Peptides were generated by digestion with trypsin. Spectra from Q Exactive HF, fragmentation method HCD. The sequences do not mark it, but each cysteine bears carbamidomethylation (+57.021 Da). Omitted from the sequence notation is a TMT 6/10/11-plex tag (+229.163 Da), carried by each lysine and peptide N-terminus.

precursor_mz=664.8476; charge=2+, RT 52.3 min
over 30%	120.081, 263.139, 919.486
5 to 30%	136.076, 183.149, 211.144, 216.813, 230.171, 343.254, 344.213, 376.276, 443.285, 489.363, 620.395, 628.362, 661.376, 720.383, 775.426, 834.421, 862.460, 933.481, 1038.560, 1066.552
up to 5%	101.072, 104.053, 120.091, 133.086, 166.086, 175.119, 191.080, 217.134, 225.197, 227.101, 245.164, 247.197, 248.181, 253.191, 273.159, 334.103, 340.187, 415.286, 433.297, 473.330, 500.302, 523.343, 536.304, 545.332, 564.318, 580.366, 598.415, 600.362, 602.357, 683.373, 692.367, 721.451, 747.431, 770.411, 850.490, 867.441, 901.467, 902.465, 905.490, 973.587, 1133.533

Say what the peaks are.
y1 +F at 166.086 | y2 +P at 263.139 | b1 +N at 344.213 | b2 +V at 443.285 | b3 +G at 500.302 | b4 +Q at 628.362 | b5 +F at 775.426 | b6 +S at 862.460 | b7 +G at 919.486 | b8 +F at 1066.552 | b7-H2O at 901.467 | b7-NH3 at 902.465 | a2 at 415.286 | a5 at 747.431 | a8 at 1038.560 | immonium Q at 101.072 | immonium F at 120.081 | tag ion at 230.171

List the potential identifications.
NVGQFSGFPF 0.99

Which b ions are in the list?
b1, b2, b3, b4, b5, b6, b7 and b8.

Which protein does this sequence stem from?
Protein DEK (Dek, Q6AXS3), residues 128 to 137.

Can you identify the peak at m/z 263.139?
m/z 263.139 represents y2, namely the last 2 residues (PF), charge 1+.